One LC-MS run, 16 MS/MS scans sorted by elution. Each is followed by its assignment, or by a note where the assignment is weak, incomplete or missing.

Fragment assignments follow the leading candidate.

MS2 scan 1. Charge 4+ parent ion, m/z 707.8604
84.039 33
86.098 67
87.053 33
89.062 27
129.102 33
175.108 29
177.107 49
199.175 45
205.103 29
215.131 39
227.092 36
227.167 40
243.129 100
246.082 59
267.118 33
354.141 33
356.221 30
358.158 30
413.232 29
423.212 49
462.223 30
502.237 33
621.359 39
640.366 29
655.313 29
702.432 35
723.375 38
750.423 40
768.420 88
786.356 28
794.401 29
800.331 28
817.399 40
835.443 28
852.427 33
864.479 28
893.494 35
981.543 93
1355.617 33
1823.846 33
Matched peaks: no assignments
Interpretation: none found

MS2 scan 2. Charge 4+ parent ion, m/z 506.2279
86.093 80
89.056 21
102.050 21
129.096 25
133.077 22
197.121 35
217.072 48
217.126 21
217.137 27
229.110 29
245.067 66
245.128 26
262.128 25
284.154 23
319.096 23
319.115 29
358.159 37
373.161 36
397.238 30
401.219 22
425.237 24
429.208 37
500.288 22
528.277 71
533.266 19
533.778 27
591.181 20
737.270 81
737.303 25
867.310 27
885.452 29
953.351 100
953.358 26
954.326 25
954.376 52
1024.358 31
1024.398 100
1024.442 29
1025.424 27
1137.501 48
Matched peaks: no assignments
Interpretation: no reliable match

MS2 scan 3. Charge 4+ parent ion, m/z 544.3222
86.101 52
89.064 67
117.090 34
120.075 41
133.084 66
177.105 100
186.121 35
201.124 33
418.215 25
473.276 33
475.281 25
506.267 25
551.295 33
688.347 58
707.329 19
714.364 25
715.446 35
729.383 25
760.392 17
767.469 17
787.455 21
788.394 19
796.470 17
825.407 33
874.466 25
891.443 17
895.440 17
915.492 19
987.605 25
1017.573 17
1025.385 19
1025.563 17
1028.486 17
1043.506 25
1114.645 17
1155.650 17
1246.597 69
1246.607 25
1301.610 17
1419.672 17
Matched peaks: no assignments
Interpretation: no reliable match

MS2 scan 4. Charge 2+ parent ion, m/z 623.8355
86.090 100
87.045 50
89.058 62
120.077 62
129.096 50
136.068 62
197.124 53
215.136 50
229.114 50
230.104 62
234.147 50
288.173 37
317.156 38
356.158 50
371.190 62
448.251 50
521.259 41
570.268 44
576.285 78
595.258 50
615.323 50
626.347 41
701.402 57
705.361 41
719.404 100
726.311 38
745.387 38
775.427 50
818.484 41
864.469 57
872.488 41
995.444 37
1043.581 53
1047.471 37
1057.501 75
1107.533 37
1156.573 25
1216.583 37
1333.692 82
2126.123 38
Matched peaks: no assignments
Interpretation: no confident match

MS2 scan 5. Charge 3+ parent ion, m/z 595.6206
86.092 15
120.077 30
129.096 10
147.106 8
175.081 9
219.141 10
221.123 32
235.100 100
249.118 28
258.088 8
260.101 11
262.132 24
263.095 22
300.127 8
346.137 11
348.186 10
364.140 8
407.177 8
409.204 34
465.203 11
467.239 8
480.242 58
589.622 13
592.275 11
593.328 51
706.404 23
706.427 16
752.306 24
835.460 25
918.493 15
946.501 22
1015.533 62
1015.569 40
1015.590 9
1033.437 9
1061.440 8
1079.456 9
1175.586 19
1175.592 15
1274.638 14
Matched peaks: no assignments
Interpretation: no reliable match

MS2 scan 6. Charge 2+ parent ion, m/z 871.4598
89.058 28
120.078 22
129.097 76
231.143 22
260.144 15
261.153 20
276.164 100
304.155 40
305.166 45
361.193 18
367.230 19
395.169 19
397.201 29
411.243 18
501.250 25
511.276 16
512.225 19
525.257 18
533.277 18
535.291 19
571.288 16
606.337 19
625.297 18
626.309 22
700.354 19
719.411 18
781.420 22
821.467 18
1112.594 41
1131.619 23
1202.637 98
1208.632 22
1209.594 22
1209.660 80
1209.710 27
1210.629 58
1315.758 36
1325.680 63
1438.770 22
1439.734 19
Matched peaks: no assignments
Interpretation: unassigned

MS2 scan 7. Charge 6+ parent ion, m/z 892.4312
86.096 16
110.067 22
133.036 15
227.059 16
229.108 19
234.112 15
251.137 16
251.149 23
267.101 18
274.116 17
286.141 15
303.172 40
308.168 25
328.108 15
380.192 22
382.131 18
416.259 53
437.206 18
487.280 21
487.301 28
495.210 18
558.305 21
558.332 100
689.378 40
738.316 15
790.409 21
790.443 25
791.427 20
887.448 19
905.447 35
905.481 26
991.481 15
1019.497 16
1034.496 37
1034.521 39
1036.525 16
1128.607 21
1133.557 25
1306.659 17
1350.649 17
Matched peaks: no assignments
Interpretation: no reliable match

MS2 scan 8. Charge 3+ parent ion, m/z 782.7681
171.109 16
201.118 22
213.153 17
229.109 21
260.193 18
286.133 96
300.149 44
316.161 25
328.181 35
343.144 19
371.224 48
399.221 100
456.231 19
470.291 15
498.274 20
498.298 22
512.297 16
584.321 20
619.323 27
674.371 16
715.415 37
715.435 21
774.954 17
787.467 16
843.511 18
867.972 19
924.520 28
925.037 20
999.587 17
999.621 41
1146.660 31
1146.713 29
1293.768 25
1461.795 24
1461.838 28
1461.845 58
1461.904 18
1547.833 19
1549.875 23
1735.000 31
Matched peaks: 260.193 y2 | 715.415 y6 | 843.511 y7 | 999.587 y9 | 1146.660 y10 | 1461.838 y13 | 867.972 y15++ | 924.520 y16++ | 399.221 b4 | 498.298 b5 | 674.371 y12-NH3++ | 343.144 PNM internal | 619.323 PAFFGV internal
Interpretation: VADLVLWSPAFFGVKPNMIIK selected as M+1, probability 90%
Modifications: none
Formula: C114H177N25O26S
Bonds covered: 9 of 20

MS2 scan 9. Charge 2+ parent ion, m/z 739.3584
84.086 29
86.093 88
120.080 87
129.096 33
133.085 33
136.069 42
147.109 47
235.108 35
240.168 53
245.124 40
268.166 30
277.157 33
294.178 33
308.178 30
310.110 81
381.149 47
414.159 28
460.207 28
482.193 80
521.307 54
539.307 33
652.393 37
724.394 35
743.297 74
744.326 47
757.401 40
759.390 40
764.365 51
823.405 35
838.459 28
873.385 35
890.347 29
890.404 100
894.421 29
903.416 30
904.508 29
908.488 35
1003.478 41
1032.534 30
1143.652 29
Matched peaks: no assignments
Interpretation: no confident match

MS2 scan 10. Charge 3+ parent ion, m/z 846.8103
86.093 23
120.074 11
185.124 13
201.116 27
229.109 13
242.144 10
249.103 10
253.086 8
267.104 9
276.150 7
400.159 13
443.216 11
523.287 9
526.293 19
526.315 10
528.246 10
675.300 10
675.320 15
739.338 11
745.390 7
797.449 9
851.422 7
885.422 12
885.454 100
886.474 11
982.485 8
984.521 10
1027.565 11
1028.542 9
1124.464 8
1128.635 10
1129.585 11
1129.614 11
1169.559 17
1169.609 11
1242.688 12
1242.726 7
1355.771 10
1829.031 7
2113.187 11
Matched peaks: no assignments
Interpretation: not identified

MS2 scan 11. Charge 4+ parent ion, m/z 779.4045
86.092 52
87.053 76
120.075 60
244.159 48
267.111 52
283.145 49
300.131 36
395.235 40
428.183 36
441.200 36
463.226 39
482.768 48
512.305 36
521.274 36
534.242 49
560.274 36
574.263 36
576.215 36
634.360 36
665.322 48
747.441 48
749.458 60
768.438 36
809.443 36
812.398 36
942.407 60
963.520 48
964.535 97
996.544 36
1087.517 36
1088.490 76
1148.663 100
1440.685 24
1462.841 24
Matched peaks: no assignments
Interpretation: not identified

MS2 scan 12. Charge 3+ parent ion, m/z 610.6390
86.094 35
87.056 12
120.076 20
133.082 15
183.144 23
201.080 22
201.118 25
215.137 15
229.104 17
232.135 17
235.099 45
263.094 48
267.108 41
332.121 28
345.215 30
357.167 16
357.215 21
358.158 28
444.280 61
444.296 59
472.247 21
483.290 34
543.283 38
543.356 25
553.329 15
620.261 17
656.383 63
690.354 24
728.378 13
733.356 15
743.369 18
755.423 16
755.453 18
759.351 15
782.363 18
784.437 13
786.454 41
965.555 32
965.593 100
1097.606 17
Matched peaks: no assignments
Interpretation: none found

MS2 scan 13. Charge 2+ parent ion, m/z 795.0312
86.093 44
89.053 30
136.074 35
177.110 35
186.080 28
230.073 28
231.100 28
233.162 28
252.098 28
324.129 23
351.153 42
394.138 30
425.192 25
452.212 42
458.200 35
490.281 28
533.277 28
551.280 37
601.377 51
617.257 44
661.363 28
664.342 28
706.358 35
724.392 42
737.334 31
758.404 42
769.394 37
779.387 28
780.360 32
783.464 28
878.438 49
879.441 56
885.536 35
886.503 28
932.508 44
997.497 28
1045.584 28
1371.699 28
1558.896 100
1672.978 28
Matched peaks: no assignments
Interpretation: no peptide assigned

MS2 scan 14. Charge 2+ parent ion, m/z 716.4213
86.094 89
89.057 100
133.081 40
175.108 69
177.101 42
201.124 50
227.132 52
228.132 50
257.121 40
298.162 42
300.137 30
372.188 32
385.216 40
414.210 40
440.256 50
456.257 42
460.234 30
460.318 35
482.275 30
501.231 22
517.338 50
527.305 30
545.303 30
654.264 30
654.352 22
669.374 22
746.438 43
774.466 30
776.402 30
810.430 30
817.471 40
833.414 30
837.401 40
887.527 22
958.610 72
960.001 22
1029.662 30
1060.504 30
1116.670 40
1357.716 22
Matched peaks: no assignments
Interpretation: unidentified

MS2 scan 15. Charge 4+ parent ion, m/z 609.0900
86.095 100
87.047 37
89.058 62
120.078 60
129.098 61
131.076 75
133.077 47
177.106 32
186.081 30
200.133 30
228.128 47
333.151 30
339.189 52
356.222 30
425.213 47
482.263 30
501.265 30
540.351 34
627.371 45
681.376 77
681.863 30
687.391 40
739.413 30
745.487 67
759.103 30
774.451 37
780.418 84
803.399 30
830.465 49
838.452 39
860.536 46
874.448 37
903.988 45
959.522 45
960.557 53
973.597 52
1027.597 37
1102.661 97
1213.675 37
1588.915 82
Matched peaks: no assignments
Interpretation: unknown

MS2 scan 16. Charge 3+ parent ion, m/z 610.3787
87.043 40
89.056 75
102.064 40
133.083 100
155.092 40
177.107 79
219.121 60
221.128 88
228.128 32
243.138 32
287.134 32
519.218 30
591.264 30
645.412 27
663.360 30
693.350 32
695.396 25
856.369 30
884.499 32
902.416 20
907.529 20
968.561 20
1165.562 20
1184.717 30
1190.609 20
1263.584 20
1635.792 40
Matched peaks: no assignments
Interpretation: unknown

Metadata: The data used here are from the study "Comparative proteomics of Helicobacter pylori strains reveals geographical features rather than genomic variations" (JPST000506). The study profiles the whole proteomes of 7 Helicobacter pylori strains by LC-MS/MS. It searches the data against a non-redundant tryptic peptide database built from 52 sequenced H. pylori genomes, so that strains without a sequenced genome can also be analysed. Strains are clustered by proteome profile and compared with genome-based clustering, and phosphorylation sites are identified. Sample details: organism: Helicobacter pylori. The sample was digested using trypsin.